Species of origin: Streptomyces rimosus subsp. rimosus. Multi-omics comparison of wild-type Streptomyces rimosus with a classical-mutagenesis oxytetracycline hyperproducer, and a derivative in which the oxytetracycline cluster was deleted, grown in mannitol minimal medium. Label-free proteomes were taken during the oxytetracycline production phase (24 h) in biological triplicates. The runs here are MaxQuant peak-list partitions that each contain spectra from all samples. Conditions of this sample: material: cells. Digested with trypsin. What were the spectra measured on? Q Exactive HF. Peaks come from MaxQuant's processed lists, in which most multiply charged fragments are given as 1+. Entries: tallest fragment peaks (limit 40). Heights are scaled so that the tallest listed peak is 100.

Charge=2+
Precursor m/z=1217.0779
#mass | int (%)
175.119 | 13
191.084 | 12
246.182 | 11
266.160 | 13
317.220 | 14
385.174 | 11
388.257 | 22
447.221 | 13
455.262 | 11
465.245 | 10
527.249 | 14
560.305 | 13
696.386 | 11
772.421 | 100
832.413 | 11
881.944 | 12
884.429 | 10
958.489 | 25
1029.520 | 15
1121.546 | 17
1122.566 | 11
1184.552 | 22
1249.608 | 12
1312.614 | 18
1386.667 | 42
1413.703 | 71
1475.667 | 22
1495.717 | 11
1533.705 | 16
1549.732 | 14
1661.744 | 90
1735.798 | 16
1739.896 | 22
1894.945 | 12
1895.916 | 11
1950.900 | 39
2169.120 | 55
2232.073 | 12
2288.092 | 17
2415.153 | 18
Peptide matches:
  GSGPALSQWYHQYGEPGTEAAVK [confident]
Modifications: none | Calculated monoisotopic mass: 2432.1397 Da | Share of listed intensity explained: 59% | From protein: ABC transporter-binding protein (SRIMR7_27695, A0ABY3Z724) | Measured neutral mass: 2432.141 Da
Fragment assignments:
246.182: y_2
317.220: y_3
385.174: EPGT internal
388.257: y_4
465.245: b_6-H2O
527.249: PGTEAA internal
772.421: y_8
884.429: b_9
958.489: y_10
1121.546: y_11
1184.552: b_11
1249.608: y_12
1312.614: b_12
1386.667: y_13
1475.667: b_13
1549.732: y_14
1661.744: b_15
1735.798: y_15
1950.900: y_17
2232.073: y_20